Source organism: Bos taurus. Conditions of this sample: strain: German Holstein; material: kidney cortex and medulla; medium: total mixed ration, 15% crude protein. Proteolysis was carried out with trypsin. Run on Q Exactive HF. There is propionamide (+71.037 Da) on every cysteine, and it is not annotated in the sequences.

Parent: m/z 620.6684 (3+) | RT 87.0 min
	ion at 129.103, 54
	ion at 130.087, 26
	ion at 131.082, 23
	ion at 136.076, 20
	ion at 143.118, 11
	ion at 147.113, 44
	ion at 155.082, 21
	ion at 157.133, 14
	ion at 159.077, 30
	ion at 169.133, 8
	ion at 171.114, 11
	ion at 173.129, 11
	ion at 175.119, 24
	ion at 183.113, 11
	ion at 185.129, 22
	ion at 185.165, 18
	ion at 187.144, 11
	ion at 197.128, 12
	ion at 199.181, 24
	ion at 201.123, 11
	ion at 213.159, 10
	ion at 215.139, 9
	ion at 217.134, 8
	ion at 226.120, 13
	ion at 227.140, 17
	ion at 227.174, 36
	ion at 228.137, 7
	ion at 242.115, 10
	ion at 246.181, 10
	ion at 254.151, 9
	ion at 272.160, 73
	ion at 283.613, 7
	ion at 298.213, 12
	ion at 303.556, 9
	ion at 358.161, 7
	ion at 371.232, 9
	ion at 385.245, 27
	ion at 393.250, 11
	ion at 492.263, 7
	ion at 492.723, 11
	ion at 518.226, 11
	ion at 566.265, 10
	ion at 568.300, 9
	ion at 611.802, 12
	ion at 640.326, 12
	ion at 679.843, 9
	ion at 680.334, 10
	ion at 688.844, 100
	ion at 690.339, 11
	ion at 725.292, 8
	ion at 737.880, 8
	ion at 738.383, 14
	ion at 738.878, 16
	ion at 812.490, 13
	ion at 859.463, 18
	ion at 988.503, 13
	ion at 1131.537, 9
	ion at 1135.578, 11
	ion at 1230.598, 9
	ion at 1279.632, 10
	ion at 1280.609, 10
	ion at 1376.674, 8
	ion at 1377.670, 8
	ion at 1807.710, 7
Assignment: SALLVPGSFESHLEFVK
Confidence: 0.99
Chemical formula: C87H134N20O25 | Cleavages seen: 12 of 16 | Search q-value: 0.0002 | Peptide ends: one end was not made by the enzyme | Order taken from the database: S1-A2, S11-E14
Interpreted peaks: y1-H2O = 129.10 | y1-NH3 = 130.09 | a2 = 131.08 | y1 = 147.11 | PG internal = 155.08 | AL-CO internal = 157.13 | b2 = 159.08 | AL internal = 185.13 | LV-CO internal = 185.17 | y3(2+) = 197.13 | LL-CO internal = 199.18 | LV internal = 213.16 | LL internal = 227.17 | PGS internal = 242.12 | y2 = 246.18 | b3-H2O = 254.15 | b3 = 272.16 | ALL internal = 298.21 | b4 = 385.25 | y3 = 393.25 | PGSFE internal = 518.23 | y9(2+) = 568.30 | y10(2+) = 611.80 | y11(2+) = 640.33 | y12-H2O(2+) = 679.84 | y12-NH3(2+) = 680.33 | y12(2+) = 688.84 | y13(2+) = 738.38 | y13(2+) 13C = 738.88 | y7 = 859.46 | y8 = 988.50 | y9 = 1135.58 | y11 = 1279.63 | y12 = 1376.67 | y12 13C = 1377.67